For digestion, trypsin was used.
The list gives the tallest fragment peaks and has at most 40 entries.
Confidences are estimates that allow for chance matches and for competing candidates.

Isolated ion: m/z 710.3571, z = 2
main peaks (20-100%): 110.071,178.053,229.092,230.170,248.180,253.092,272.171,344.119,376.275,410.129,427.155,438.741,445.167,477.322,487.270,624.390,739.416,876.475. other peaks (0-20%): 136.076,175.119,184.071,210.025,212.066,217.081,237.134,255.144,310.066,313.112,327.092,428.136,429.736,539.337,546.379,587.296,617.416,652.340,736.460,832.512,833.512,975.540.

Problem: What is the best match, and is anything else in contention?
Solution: NNDTVHDFTK[TMT6plex] (confidence 0.99)

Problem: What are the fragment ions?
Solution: 110.071 -> H immonium | 212.066 -> b2-NH3 | 217.081 -> DT internal | 229.092 -> b2 | 230.170 -> cleaved tag | 237.134 -> VH internal | 253.092 -> HD internal | 327.092 -> b3-NH3 | 344.119 -> b3 | 376.275 -> y1 | 427.155 -> b4-H2O | 428.136 -> b4-NH3 | 429.736 -> y5-H2O(2+) | 438.741 -> y5(2+) | 445.167 -> b4 | 477.322 -> y2 | 624.390 -> y3 | 739.416 -> y4 | 876.475 -> y5 | 975.540 -> y6

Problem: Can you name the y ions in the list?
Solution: y1, y2, y3, y4, y5 and y6.